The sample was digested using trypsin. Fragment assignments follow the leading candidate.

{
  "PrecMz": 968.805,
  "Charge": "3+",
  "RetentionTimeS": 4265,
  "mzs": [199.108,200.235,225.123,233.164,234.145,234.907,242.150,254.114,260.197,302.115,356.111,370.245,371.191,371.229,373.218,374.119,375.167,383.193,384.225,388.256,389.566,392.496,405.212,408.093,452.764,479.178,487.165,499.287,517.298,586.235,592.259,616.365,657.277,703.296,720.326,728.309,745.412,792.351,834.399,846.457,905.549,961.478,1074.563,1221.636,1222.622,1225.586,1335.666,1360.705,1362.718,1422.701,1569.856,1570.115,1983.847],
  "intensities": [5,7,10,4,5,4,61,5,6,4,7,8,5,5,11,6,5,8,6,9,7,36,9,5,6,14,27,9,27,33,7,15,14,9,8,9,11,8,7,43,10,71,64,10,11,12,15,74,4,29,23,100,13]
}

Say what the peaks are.
260.197 is y2 +IK; 388.256 is y3 +Q; 517.298 is y4 +E; 616.365 is y5 +V; 745.412 is y6 +E; 846.457 is y7 +T; 961.478 is y8 +D; 1074.563 is y9 +L; 1221.636 is y10 +F; 1422.701 is y12 +SN; 242.150 is b2 +IQ; 405.212 is b3 +Y; 720.326 is b6 +EDA; 370.245 is y3-H2O; 371.229 is y3-NH3; 499.287 is y4-H2O; 225.123 is b2-NH3; 703.296 is b6-NH3; 371.191 is internal-EQI; 479.178 is internal-YEDA

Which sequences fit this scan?
IQYEDALAASTTAM[+15.9949]SNFLDTEVEQIK
Confidence in the match: probable, 90%